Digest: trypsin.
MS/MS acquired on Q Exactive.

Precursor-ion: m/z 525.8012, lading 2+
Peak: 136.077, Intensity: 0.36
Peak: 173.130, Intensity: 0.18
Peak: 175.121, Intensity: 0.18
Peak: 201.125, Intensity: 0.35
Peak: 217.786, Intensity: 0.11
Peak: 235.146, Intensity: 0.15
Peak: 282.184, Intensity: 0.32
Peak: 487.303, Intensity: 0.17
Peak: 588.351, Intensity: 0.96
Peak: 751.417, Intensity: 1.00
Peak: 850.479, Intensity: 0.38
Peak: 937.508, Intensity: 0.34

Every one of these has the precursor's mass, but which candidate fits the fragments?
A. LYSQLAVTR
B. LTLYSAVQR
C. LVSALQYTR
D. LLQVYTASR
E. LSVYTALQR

Answer: E

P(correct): 99%
Interpreted peaks: 751.417: y6, 588.351: y5, 850.479: y7, 136.077: Imm-Y, 201.125: b2, 937.508: y8, 282.184: b3-H2O, 175.121: y1, 173.130: a2, 487.303: y4